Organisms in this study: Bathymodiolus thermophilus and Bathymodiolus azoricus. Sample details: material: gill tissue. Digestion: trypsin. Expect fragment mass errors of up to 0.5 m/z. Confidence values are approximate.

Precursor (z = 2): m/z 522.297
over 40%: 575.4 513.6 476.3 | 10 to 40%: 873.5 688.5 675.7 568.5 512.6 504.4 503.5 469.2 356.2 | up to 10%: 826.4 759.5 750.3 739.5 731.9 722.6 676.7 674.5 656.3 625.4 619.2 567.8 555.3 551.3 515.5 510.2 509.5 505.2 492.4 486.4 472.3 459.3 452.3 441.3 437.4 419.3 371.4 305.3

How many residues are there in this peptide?
It has 11 residues.

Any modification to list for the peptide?
Modifications to report: none.

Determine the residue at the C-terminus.
Residue: lysine (K).

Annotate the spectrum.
{"305.3": "y3 +SAK", "419.3": "y4 +N", "476.3": "y5 +G", "575.4": "y6 +V", "688.5": "y7 +I", "759.5": "y8 +A", "873.5": "y9 +N", "437.4": "y9^2", "356.2": "b4", "469.2": "b5 +I", "568.5": "b6 +V", "625.4": "b7 +G", "739.5": "b8 +N", "826.4": "b9 +S", "459.3": "y5-NH3", "452.3": "b5-NH3", "551.3": "b6-NH3", "441.3": "a5", "513.6": "p-H2O^2"}

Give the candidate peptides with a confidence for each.
AVNAIVGNSAK
Posterior probability: 0.99

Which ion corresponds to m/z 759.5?
mz=759.5; ion=y8; description=the last 8 residues (AIVGNSAK), charge 1+

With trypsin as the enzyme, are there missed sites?
No site was missed.

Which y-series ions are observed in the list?
y3, y4, y5, y6, y7, y8 and y9.